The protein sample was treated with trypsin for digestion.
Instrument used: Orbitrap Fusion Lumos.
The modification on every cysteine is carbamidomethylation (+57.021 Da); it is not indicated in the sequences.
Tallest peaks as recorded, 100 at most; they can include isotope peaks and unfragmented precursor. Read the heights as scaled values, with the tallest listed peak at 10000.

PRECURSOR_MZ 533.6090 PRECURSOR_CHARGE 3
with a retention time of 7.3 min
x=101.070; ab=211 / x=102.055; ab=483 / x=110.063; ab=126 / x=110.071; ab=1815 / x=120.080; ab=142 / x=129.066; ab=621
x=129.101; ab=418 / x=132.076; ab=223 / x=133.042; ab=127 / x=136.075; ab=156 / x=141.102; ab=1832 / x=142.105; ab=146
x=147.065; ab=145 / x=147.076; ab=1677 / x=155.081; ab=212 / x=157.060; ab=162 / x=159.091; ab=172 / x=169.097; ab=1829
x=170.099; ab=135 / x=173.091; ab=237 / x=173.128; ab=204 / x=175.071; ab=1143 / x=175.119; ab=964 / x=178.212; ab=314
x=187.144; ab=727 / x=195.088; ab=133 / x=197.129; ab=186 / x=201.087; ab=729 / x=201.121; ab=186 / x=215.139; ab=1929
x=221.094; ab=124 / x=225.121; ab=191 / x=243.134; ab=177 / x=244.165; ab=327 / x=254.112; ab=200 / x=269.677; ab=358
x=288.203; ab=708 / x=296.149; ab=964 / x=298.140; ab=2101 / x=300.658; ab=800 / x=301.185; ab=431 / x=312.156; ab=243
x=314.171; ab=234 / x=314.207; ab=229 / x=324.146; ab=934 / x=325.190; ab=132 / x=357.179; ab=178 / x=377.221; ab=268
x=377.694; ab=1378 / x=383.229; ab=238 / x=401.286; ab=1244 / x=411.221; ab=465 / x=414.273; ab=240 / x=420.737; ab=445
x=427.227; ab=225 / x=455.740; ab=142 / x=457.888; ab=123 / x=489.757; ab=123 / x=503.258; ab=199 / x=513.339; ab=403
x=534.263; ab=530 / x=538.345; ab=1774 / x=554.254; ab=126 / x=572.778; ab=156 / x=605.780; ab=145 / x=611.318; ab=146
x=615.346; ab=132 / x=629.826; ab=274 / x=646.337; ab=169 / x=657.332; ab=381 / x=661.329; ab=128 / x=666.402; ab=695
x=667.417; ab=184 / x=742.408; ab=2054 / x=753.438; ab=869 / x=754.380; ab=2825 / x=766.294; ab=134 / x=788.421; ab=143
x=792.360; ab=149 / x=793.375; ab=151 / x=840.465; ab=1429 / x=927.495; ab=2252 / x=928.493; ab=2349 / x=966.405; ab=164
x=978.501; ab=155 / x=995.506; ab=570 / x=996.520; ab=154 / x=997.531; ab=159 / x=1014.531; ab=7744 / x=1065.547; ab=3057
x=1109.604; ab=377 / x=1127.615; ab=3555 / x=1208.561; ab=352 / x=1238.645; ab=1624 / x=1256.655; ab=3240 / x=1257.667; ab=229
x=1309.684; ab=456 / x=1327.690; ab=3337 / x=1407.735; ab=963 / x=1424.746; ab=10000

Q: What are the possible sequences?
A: SSPAELSSSSQHLLR (99%)

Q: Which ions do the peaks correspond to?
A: 175.12 y(1) | 288.20 y(2) | 401.29 y(3) | 538.35 y(4) | 269.68 y(4)(2+) | 666.40 y(5) | 753.44 y(6) | 377.22 y(6)(2+) | 840.47 y(7) | 420.74 y(7)(2+) | 927.50 y(8) | 1014.53 y(9) | 1127.62 y(10) | 1256.66 y(11) | 1327.69 y(12) | 1424.75 y(13) | 175.07 b(2) | 325.19 y(5)-NH3(2+) | 455.74 y(8)-NH3(2+) | 1109.60 y(10)-H2O | 1238.65 y(11)-H2O | 1309.68 y(12)-H2O | 157.06 b(2)-H2O | 254.11 b(3)-H2O | 147.08 a(2) | 141.10 int. PA-CO | 169.10 int. PA | 173.09 int. AE-CO | 173.13 int. LS-CO | 201.09 int. AE | 201.12 int. LS | 215.14 int. EL-CO | 225.12 int. EL-H2O | 243.13 int. EL | 298.14 int. PAE | 314.17 int. AEL | 411.22 int. PAEL | 101.07 imm Q | 102.06 imm E | 110.07 imm H | 142.11 int. PA-CO isotope | 170.10 int. PA isotope | 928.49 y(8) isotope | 1257.67 y(11) isotope

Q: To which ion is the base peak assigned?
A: m/z 1424.746 is labelled y(13), which refers to the last 13 residues (PAELSSSSQHLLR), charge 1+.

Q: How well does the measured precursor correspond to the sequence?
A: Calculation gives m/z 533.6093, hence an error of -0.5 ppm.